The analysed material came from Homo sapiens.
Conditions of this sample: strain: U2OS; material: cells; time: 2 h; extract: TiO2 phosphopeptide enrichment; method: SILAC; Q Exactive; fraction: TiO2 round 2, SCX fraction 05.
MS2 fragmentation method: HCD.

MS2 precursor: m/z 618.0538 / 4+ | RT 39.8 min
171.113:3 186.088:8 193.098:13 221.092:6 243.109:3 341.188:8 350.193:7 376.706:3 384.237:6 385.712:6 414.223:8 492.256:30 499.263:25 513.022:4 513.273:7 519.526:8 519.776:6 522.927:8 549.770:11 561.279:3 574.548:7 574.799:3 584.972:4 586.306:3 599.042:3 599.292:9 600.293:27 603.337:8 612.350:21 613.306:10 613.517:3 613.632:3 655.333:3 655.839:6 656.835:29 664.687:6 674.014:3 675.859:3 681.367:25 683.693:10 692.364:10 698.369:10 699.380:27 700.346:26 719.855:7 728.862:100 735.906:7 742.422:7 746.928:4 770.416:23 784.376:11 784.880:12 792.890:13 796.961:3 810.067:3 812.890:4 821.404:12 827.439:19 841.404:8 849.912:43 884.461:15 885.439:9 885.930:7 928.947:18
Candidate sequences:
1) RVQDLSAGGQGSLTDSGPERRPEG (confidence 0.90)
Monoisotopic mass: 2468.2004 Da
Precursor error: -5.8 ppm
Share of listed intensity explained: 34%
Residues whose order the peaks leave open: R1-Q3, Q10-G24
Assigned peaks:
m/z 186.088: internal-AGG
m/z 243.109: internal-GGQ
m/z 341.188: b6-H2O^2
m/z 350.193: b6^2
m/z 376.706: b7-H2O^2
m/z 384.237: b3
m/z 385.712: b7^2
m/z 414.223: b8^2
m/z 499.263: b4
m/z 612.350: b5
m/z 681.367: b6-H2O
m/z 699.380: b6
m/z 742.422: a7
m/z 770.416: b7
m/z 784.376: y15-H2O^2
m/z 784.880: y15-H2O^2 iso1
m/z 812.890: y16-H2O^2
m/z 827.439: b8
m/z 841.404: y17-H2O^2
m/z 884.461: b9
m/z 885.930: y18^2